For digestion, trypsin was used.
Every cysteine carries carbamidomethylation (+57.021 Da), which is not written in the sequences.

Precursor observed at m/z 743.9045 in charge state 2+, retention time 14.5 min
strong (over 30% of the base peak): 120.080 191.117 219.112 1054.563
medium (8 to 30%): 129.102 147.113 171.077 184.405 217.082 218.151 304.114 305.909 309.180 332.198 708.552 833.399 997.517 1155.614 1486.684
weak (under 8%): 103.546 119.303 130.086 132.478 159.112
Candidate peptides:
#1 FALTGGGTGGHLSIAK [0.90]
Calculated monoisotopic mass: 1485.7940 Da; Matched intensity: 67%; Bonds covered: 5 of 15; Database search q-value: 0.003; From protein: UDP-N-acetylglucosamine--N-acetylmuramyl-(pentapeptide) pyrophosphoryl-undecaprenol N-acetylglucosamine transferase (murG, O25770); Protein's organism: Helicobacter pylori
Fragment assignments: 147.113 (y1), 218.151 (y2), 1054.563 (y12), 1155.614 (y13), 219.112 (b2), 332.198 (b3), 129.102 (y1-18), 130.086 (y1-17), 191.117 (a2), 120.080 (Imm-F)